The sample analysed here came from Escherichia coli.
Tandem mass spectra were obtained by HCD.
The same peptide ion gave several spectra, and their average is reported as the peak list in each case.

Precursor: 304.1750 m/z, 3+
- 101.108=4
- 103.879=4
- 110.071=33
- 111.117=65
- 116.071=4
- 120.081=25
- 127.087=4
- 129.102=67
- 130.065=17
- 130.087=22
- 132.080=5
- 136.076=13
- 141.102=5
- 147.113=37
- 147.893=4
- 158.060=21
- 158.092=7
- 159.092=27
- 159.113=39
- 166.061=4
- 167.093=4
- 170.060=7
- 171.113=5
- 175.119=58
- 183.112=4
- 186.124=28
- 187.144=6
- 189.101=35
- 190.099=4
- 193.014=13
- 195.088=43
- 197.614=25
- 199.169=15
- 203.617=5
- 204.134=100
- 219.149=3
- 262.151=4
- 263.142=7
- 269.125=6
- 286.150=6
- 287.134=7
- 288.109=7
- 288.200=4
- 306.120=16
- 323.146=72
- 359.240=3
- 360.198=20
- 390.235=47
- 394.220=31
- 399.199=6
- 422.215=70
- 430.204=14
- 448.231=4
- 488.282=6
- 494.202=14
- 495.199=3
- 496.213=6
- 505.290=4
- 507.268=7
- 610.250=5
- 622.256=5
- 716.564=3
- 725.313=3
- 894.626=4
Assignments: 101.11 imm K, 110.07 imm H, 129.10 y1-H2O+, 130.09 y1-NH3+, 147.11 y1+, 167.09 a2+, 186.12 y2-H2O+, 195.09 b2+, 204.13 y2+, 306.12 b3-NH3+, 323.15 b3+, 390.24 y4+, 394.22 a4+, 422.22 b4+
Possible identities: {"HGQVVSVGK": "firm, 99%"}
Monoisotopic mass: 909.5032 Da
Matched intensity: 50%
Protein's organism: Escherichia coli
Order taken from the database: H1-G2, S6-V7